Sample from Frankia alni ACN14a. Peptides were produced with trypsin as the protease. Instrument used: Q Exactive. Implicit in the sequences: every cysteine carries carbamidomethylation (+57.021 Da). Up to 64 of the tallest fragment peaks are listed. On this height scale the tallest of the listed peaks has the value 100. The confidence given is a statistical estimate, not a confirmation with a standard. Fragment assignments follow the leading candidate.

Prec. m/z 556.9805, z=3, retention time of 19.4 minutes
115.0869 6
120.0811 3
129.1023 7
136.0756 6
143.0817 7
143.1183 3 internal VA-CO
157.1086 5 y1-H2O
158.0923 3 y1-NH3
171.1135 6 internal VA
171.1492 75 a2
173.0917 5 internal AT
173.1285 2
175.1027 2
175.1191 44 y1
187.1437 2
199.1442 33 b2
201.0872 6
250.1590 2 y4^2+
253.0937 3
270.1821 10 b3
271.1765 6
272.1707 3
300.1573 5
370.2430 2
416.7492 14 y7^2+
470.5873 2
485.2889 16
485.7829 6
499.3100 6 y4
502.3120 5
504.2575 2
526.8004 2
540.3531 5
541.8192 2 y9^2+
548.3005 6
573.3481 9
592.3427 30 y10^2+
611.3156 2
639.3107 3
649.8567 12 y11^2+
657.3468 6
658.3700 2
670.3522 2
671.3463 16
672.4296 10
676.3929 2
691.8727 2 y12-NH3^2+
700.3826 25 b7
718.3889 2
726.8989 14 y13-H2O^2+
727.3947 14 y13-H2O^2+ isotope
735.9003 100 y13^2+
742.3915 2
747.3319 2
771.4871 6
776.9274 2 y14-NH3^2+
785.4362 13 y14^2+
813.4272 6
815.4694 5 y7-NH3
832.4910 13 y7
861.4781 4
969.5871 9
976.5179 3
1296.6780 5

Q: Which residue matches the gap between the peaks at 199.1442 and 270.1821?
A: A difference of 71.0379 is observed; it matches alanine (A), residue mass 71.0371.

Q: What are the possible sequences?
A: VVATDTIHPHVPARR
Posterior probability: 99%

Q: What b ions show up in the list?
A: b2, b3 and b7.

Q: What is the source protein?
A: Transcriptional accessory protein (FRAAL0492, Q0RTD4), residues 360 to 374.

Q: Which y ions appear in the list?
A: y1, y4, y7, y9, y10, y11, y13 and y14.